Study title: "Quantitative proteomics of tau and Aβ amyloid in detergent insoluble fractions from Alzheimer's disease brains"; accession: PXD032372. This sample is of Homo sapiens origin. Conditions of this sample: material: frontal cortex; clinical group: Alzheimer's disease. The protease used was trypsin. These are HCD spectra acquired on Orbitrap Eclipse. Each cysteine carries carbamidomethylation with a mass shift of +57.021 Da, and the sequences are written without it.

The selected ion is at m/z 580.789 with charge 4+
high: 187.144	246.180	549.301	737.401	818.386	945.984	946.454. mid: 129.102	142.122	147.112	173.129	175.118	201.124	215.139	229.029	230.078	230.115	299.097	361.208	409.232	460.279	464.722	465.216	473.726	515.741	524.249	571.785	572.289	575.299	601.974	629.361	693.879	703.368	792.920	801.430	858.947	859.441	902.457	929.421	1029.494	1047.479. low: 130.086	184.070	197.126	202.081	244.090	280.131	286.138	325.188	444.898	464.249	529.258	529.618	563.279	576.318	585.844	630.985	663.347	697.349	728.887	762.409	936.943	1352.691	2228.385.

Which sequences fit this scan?
NDSLSSDQSESVRPSPPKPHR
Chance of being right: 90%

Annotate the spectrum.
175.118 y(1), 409.232 y(3), 585.844 y(10)^2, 629.361 y(11)^2, 693.879 y(12)^2, 737.401 y(13)^2, 801.430 y(14)^2, 858.947 y(15)^2, 902.457 y(16)^2, 601.974 y(16)^3, 945.984 y(17)^2, 630.985 y(17)^3, 230.078 b(2), 728.887 y(13)-NH3^2, 792.920 y(14)-NH3^2, 299.097 b(3)-H2O, 202.081 a(2), 859.441 y(15)^2 M+1

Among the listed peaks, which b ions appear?
b2.